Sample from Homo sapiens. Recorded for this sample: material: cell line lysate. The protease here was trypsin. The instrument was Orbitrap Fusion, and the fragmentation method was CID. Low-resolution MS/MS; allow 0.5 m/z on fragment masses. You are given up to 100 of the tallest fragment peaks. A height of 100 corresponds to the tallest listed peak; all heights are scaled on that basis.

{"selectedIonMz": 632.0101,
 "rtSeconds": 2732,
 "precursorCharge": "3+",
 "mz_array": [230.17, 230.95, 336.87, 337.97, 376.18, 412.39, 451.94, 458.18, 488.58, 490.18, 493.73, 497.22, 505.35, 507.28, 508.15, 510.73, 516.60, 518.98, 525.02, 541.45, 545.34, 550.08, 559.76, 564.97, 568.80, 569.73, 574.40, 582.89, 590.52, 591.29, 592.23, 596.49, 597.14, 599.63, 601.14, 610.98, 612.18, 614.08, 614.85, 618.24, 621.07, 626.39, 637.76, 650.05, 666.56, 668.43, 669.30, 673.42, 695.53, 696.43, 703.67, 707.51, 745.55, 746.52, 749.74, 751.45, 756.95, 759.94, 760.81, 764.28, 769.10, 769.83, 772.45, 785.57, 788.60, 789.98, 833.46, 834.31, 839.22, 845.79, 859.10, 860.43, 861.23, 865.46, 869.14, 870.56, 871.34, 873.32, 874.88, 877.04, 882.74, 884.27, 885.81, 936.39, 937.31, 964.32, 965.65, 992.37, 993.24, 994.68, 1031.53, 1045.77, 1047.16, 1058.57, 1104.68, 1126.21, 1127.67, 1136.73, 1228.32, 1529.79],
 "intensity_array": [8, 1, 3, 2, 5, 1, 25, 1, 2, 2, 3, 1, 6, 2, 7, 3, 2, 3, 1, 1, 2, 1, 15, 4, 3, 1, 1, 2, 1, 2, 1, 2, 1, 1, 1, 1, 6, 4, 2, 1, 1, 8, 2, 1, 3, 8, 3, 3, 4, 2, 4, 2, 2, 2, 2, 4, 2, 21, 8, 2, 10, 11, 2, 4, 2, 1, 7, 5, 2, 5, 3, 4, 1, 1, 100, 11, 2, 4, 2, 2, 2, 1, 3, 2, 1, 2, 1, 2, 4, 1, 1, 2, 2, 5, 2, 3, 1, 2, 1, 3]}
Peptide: unassigned
Neutral mass: 1893.008 Da